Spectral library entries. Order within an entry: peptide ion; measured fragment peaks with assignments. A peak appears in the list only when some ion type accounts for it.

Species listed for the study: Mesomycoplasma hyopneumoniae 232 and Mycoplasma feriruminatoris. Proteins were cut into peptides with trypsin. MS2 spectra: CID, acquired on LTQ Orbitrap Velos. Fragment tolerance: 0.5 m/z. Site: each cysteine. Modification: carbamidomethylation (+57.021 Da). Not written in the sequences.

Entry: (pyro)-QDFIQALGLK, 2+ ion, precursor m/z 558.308
629.38 100% "y(6)+" / 501.33 67% "y(5)+" / 459.19 41% "a(4)+" /
487.20 39% "b(4)+" / 686.30 30% "b(6)+" / 317.17 30% "y(3)+" /
799.37 27% "b(7)+" / 430.30 19% "y(4)+" / 615.23 14% "b(5)+" /
630.37 11% "y(6)+ 13C" / 742.45 9% "y(7)+" / 612.37 9% "y(6)-NH3+" /
969.57 9% "b(9)+" / 445.30 6% "y(8)++" / 856.36 6% "b(8)+" /
371.78 6% "y(7)++" / 374.06 5% "b(3)+" / 502.33 5% "y(5)+ 13C" /
687.34 4% "b(6)+ 13C" / 488.15 4% "b(4)+ 13C" / 800.37 3% "b(7)+ 13C" /
613.47 3% "y(6)-NH3+ 13C" / 260.13 2% "y(2)+" / 346.17 2% "a(3)+" /
611.43 2% "y(6)-H2O+" / 970.49 2% "b(9)+ 13C" / 616.31 2% "b(5)+ 13C" /
743.45 2% "y(7)+ 13C" / 431.30 1% "y(4)+ 13C" / 857.38 1% "b(8)+ 13C" /
668.32 1% "b(6)-H2O+"
P(correct): 0.99

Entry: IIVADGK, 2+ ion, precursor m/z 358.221
489.35 100% "y(5)+" / 199.17 33% "a(2)+" / 227.19 29% "b(2)+" /
490.32 15% "y(5)+ 13C" / 390.25 7% "y(4)+" / 602.46 5% "y(6)+" /
512.37 4% "b(5)+" / 204.15 4% "y(2)+" / 326.25 3% "b(3)+" /
569.34 2% "b(6)+" / 147.11 1% "y(1)+" / 319.15 1% "y(3)+"
P(correct): 0.99

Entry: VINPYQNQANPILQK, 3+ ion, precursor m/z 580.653
598.40 100% "y(5)+" / 712.47 90% "y(6)+" / 707.55 78% "y(12)++" /
764.63 78% "y(13)++" / 514.95 60% "b(9)++" / 783.46 46% "y(7)+" /
713.42 40% "y(6)+ 13C" / 479.38 38% "b(8)++" / 715.40 29% "b(6)+" /
327.17 28% "b(3)+" / 599.39 24% "y(5)+ 13C" / 513.16 22% "y(9)++" /
957.56 16% "b(8)+" / 716.44 15% "b(6)+ 13C" / 784.56 15% "y(7)+ 13C" /
299.89 14% "y(5)++" / 213.11 13% "b(2)+" / 677.07 13% "b(12)++" /
388.21 12% "y(3)+" / 185.12 11% "a(2)+" / 733.54 11% "b(13)++" /
1028.62 8% "b(9)+" / 415.23 8% "b(7)++" / 620.48 7% "b(11)++" /
587.29 7% "b(5)+" / 456.44 6% "y(8)++" / 958.43 5% "b(8)+ 13C"
P(correct): 0.99

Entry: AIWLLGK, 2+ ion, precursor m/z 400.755
616.38 100% "y(5)+" / 157.07 20% "a(2)+" / 185.04 16% "b(2)+" /
617.37 13% "y(5)+ 13C" / 430.29 8% "y(4)+" / 308.68 5% "y(5)++" /
317.21 5% "y(3)+" / 371.23 4% "b(3)+" / 597.35 4% "b(5)+" /
484.22 3% "b(4)+" / 365.31 3% "y(6)++" / 204.05 2% "y(2)+" /
300.13 2% "y(3)-NH3+" / 372.16 1% "b(3)+ 13C"
P(correct): 0.99

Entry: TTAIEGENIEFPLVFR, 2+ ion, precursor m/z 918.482
631.46 100% "y(5)+" / 778.52 83% "y(6)+" / 1320.78 30% "y(11)+" /
1134.76 28% "y(9)+" / 779.56 27% "y(6)+ 13C" / 1205.65 22% "b(11)+" /
1058.53 22% "b(10)+" / 1449.96 22% "y(12)+" / 1020.65 21% "y(8)+" /
889.59 21% "y(7)-H2O+" / 1135.70 15% "y(9)+ 13C" / 1321.78 14% "y(11)+ 13C" /
1206.68 14% "b(11)+ 13C" / 1515.93 12% "b(14)+ 13C" / 1514.88 12% "b(14)+" /
1451.00 11% "y(12)+ 13C" / 1021.81 11% "y(8)+ 13C" / 322.16 10% "y(2)+" /
1263.80 10% "y(10)+" / 1041.59 9% "b(10)-NH3+" / 799.38 9% "b(8)-NH3+" /
1188.62 8% "b(11)-NH3+" / 1059.54 8% "b(10)+ 13C" / 1040.66 8% "b(10)-H2O+" /
929.56 7% "b(9)+" / 1187.63 7% "b(11)-H2O+" / 421.25 6% "y(3)+" /
816.50 6% "b(8)+" / 798.47 6% "b(8)-H2O+" / 702.52 5% "b(7)+" /
614.55 5% "y(5)-NH3+" / 684.45 4% "b(7)-H2O+" / 498.36 4% "b(5)-H2O+" /
725.68 4% "y(12)++" / 1303.71 4% "y(11)-NH3+" / 761.45 3% "y(6)-NH3+" /
1415.89 3% "b(13)+" / 1042.69 3% "b(10)-NH3+ 13C" / 930.55 3% "b(9)+ 13C" /
1416.94 3% "b(13)+ 13C"
P(correct): 0.99

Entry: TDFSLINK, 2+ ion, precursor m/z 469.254
721.42 100% "y(6)+" / 574.34 38% "y(5)+" / 722.37 27% "y(6)+ 13C" /
217.00 26% "b(2)+" / 374.17 13% "y(3)+" / 487.31 12% "y(4)+" /
361.26 7% "y(6)++" / 189.01 7% "a(2)+" / 364.12 7% "b(3)+" /
261.11 7% "y(2)+" / 433.21 6% "b(4)-H2O+" / 575.35 6% "y(5)+ 13C" /
564.17 6% "b(5)+" / 546.27 5% "b(5)-H2O+" / 836.47 5% "y(7)+" /
659.32 4% "b(6)-H2O+" / 677.24 4% "b(6)+" / 346.10 3% "b(3)-H2O+" /
703.41 3% "y(6)-H2O+" / 791.37 2% "b(7)+" / 773.38 2% "b(7)-H2O+" /
488.36 2% "y(4)+ 13C" / 375.23 2% "y(3)+ 13C" / 678.34 2% "b(6)+ 13C" /
434.25 1% "b(4)-H2O+ 13C" / 547.29 1% "b(5)-H2O+ 13C" / 774.46 1% "b(7)-H2O+ 13C"
P(correct): 0.99